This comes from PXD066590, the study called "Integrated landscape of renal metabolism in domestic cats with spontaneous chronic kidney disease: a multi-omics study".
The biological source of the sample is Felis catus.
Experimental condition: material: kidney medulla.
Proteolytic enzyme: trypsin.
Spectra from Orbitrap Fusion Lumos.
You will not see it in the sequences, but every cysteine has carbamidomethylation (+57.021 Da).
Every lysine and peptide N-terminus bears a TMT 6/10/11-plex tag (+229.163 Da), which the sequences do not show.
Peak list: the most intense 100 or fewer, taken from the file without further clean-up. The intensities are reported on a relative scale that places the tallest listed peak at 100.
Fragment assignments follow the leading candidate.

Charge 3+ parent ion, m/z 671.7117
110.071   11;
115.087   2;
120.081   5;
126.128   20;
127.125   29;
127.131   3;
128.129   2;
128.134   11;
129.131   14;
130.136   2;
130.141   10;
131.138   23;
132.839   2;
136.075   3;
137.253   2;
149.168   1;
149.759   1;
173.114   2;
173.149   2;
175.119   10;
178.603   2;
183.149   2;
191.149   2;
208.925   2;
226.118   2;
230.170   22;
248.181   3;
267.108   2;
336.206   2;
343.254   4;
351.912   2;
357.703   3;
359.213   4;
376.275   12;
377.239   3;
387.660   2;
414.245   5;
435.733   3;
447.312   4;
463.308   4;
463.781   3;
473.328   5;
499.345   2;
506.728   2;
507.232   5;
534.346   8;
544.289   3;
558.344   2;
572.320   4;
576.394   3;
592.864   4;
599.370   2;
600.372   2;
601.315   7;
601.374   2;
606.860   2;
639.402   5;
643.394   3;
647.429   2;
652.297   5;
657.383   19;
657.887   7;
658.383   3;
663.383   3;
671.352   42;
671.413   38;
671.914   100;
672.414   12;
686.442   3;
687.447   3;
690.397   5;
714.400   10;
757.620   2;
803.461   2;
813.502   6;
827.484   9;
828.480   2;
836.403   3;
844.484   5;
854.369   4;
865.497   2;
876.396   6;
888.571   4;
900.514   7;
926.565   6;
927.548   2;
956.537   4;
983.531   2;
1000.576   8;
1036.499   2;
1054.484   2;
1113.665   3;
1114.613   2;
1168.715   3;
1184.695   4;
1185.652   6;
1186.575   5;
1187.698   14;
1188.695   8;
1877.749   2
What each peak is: [(110.071, "imm. H"), (126.128, "reporter"), (127.125, "reporter"), (127.131, "reporter"), (128.129, "reporter"), (128.134, "reporter"), (129.131, "reporter"), (130.136, "reporter"), (130.141, "reporter"), (131.138, "reporter"), (230.170, "whole tag"), (336.206, "y4^2+"), (376.275, "y1"), (447.312, "y2"), (534.346, "y3"), (544.289, "y8^2+"), (601.315, "b4"), (714.400, "b5"), (827.484, "b6"), (828.480, "b6 isotope"), (956.537, "y7"), (1114.613, "b9")]
Top candidate: DAANILVMGVEHSAK - 99%
Mods: only the fixed ones
Formula: C82[13C]8H151N21[15N]2O26S
Matched intensity: 31%
Protein: DUF155 domain-containing protein (RMND1, A0ABI7Y338)
Position in protein: 205-219
Observed mass: 2012.113 Da
Order not fixed by the main ion series: D1-N4, V10-E11